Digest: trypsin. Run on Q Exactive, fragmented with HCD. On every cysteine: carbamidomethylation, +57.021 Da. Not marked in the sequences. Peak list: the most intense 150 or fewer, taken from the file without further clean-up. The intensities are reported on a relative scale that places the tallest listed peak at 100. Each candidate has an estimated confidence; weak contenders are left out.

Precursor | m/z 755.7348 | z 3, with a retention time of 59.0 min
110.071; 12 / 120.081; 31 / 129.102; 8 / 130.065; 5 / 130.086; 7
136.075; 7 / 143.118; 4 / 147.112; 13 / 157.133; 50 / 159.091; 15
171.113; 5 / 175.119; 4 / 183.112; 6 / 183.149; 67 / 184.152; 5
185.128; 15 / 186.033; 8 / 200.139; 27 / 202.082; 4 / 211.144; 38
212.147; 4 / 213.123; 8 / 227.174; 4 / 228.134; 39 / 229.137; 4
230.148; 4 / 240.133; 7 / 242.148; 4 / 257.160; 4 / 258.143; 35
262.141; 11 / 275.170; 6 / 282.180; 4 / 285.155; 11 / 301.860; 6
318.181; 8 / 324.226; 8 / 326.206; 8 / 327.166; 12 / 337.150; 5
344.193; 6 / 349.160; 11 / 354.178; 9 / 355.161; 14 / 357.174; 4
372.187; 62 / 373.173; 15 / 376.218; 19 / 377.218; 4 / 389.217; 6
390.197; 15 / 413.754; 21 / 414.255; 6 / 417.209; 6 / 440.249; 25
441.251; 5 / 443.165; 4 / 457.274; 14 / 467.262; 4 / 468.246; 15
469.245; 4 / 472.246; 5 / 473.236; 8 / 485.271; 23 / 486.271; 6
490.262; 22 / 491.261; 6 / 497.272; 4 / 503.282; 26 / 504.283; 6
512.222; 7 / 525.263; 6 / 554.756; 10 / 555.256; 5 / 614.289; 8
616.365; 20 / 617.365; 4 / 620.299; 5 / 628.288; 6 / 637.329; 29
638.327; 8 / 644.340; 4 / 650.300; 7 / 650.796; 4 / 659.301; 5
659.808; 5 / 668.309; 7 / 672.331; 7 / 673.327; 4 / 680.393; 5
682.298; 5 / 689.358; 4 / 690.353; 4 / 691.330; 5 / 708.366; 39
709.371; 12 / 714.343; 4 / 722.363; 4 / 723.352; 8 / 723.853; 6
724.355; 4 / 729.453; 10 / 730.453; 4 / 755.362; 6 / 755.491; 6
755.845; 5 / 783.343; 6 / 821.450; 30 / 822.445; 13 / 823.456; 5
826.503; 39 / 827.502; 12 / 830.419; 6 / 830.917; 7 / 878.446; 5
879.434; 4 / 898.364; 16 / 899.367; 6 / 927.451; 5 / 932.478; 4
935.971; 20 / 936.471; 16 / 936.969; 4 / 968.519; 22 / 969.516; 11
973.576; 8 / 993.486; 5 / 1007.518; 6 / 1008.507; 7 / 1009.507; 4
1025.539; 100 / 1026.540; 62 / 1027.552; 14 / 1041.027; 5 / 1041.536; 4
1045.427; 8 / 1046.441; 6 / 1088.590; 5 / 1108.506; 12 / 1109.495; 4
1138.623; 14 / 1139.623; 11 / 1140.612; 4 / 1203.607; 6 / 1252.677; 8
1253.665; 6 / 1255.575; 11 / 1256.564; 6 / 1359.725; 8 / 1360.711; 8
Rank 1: ALPLPNHYGVDDFPLIIQDK
P(correct): 0.99
Formula: C106H161N25O30
Theoretical neutral mass: 2264.1841 Da
Precursor error: -0.7 ppm
Share of listed intensity explained: 33%
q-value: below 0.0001
Neutral mass: 2264.183 Da
Residues the ladder does not order: A1-L2, P5-N6, H7-Y8, G9-V10
Annotation:
y3-H2O 372.187
a2 157.133
y7 826.503
Imm-F 120.081
y4 503.282
y4-H2O 485.271
y7^2 413.754
y5 616.365
y16^2 935.971
y16^2 iso1 936.471
b2 185.128
y3-NH3 373.173
y3 390.197
y1 147.112
y7 iso1 827.502
Imm-H 110.071
y2 262.141
internal PNH 349.160
y6 729.453
y1-H2O 129.102
internal LPL 324.226
y8 973.576
internal DFPL 473.236
y12 1359.725
internal PNHY 512.222
y1-NH3 130.086
Imm-Y 136.075
y14^2 iso1 830.917
y7^2 iso1 414.255
y4-H2O iso1 486.271
y10 1203.607
y4 iso1 504.283
y14^2 830.419
y16-NH3^2 927.451
y9 1088.590
y18^2 1041.027
y15-H2O^2 878.446
internal PLIIQD 680.393
b3 282.180
y6 iso1 730.453
y5 iso1 617.365
y16^2 iso2 936.969
y18^2 iso1 1041.536
internal PLPNHY 722.363
internal IQD 357.174